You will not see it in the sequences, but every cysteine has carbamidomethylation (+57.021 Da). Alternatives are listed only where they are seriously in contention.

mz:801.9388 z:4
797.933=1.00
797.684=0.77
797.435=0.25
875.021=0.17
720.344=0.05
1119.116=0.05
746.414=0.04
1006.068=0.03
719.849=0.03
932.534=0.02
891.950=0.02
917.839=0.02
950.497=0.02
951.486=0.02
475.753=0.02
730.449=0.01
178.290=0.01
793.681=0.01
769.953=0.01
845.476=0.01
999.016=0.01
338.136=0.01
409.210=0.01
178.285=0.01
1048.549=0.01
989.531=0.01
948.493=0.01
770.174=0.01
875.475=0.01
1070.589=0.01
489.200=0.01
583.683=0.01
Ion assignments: 730.449 y6, 845.476 y7, 769.953 y13 2+, 875.021 y15 2+, 583.683 y15 3+, 932.534 y16 2+, 1006.068 y17 2+, 1070.589 y18 2+, 1119.116 y19 2+, 746.414 y19 3+, 917.839 y23 3+, 338.136 b3-NH3, 950.497 b8-H2O, 951.486 b8-NH3, 475.753 b8-H2O 2+, 719.849 b12-H2O 2+, 720.344 b12-NH3 2+, 797.435 precursor-H2O 4+, 797.684 precursor-NH3 4+, 489.200 internal PEFD, 797.933 precursor-NH3 4+ isotope
Ranked matches: {"QPEVKEEKPEFDPILLRPVDDLELTVR": "90%"}
Precursor error: +5.7 ppm; Intensity explained: 95%; Bond coverage: 9 of 26; From protein: DNA-directed RNA polymerase subunit alpha (rpoA, P0A7Z6); Location: 239-265; Measured neutral mass: 3203.726 Da; Residues the ladder does not order: Q1-V4, K5-K8, P13-I14, L15-D20, L22-R27

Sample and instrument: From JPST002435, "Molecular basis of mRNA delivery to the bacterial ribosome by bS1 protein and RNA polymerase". This one is from Escherichia coli. Experimental condition: fraction: peptide SEC fraction 5. Digest: trypsin. Fragmentation by HCD; spectra measured on Orbitrap Fusion Lumos.